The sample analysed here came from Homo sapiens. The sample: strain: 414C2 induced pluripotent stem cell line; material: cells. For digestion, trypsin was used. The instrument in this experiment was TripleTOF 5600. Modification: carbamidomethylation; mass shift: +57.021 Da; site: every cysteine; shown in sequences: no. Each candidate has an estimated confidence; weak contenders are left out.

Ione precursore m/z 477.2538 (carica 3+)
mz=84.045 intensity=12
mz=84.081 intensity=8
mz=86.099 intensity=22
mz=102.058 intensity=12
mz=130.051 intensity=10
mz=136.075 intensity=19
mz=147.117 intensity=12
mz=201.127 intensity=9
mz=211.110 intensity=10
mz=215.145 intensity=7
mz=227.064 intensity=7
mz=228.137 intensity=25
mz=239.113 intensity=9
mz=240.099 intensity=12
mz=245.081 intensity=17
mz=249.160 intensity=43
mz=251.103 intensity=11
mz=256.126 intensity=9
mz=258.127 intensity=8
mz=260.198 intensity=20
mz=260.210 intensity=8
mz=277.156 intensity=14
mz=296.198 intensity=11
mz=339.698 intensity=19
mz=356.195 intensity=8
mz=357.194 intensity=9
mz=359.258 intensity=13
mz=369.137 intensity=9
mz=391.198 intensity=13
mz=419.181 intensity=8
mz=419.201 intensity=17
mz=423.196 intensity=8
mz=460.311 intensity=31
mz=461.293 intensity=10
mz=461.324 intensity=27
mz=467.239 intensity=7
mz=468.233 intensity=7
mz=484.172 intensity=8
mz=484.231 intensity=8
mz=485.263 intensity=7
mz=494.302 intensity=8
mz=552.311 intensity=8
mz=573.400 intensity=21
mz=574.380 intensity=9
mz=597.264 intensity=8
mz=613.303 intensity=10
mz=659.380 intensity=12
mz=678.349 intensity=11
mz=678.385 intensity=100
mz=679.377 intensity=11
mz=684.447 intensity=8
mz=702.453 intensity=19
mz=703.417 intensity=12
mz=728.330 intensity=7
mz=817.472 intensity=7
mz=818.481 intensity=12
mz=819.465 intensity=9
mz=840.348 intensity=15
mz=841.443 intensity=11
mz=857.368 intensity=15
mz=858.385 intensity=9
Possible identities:
  VQQQEDEITVLK 0.99
Mods: none | Molecular formula: C61H104N16O23 | Monoisotopic mass: 1428.7460 Da | Precursor mass error: -4.5 ppm | Matched intensity: 29% | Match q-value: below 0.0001 | Organism: Homo sapiens | Measured neutral mass: 1428.740 Da
Identified fragments: 260.198: y2, 359.258: y3, 460.311: y4, 573.400: y5, 702.453: y6, 817.472: y7, 228.137: b2, 356.195: b3, 613.303: b5, 728.330: b6, 857.368: b7, 211.110: b2-17, 840.348: b7-17, 84.045: imm. E-18, 84.081: imm. K-17, 86.099: imm. L/I